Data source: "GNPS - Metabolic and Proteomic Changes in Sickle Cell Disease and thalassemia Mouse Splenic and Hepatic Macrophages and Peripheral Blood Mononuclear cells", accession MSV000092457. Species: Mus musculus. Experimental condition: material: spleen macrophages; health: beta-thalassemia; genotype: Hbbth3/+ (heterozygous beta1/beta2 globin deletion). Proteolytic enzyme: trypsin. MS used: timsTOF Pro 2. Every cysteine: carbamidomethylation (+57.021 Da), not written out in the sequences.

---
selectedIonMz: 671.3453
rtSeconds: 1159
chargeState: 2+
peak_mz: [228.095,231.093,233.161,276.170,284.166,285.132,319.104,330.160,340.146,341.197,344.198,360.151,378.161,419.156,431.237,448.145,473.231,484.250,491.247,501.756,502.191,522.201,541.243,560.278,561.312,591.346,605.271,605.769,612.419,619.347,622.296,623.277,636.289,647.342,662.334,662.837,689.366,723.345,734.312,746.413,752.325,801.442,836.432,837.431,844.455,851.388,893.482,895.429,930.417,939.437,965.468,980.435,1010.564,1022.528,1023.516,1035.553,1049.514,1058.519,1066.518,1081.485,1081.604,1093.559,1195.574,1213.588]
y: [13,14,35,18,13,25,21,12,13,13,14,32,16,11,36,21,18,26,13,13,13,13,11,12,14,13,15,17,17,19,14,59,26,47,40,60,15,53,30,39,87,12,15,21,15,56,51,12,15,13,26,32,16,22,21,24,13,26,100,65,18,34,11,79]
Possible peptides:
1) KFTEIYEFHK (0.99)
Formula: C65H92N14O17; Monoisotopic mass: 1340.6765 Da; Precursor error: -0.3 ppm; Intensity explained: 32%; Bond coverage: 9 of 9; Source protein: Neutrophil cytosol factor 1 (Ncf1, Q09014); Organism: Mus musculus; Order not shown by the fragments: none
Matched peaks:
276.170: b2
284.166: y2
431.237: y3
491.247: int(FTEI)
560.278: y4
591.346: a5
619.347: b5
662.334: parent-H2O(2+)
662.837: parent-NH3(2+)
723.345: y5
836.432: y6
965.468: y7
1058.519: b8
1066.518: y8
1195.574: b9
1213.588: y9
Probably mixed in: SCAEFVSGSQLR, charge 2, m/z 670.82; its peaks: b3 319.104, y6 647.342, y7 746.413, y8 893.482, y9 1022.528, y10 1093.559